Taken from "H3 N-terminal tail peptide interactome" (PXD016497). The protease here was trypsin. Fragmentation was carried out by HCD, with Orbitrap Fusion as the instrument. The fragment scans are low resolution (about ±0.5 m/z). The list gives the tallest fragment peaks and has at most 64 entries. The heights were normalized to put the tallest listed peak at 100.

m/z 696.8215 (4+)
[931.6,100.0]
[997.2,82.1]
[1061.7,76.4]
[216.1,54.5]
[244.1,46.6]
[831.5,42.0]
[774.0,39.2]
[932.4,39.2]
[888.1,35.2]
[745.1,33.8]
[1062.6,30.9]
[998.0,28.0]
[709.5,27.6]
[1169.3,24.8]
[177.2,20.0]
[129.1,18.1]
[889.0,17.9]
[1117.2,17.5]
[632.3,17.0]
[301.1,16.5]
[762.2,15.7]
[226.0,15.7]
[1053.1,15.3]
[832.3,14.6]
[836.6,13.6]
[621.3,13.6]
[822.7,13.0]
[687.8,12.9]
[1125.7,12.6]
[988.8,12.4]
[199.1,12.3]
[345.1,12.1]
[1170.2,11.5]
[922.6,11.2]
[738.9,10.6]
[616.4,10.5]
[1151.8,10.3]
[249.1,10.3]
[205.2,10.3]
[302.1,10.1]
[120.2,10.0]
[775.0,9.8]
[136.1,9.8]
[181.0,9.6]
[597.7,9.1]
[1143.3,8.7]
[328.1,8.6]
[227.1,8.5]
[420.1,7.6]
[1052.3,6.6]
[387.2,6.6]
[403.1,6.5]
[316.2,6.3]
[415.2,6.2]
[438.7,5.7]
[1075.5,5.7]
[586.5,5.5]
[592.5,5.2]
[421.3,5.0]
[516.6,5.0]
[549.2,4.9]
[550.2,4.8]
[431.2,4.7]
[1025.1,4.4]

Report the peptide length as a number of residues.
It has 23 residues.

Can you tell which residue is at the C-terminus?
Residue: lysine (K).

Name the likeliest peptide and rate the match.
NEGFSQEMSLDEWRSLQDQNRSK, probability 99%

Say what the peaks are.
- 632.3: y5
- 1075.5: y9
- 616.4: y10^2
- 709.5: y11^2
- 774.0: y12^2
- 516.6: y12^3
- 831.5: y13^2
- 888.1: y14^2
- 592.5: y14^3
- 931.6: y15^2
- 621.3: y15^3
- 997.2: y16^2
- 1061.7: y17^2
- 1125.7: y18^2
- 1169.3: y19^2
- 244.1: b2
- 301.1: b3
- 129.1: y1-H2O
- 922.6: y15-H2O^2
- 226.0: b2-H2O
- 431.2: b4-NH3
- 216.1: a2
- 420.1: a4
- 120.2: imm F

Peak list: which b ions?
b2 and b3.

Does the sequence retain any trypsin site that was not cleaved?
Number missed: 2, directly after R14 and R21.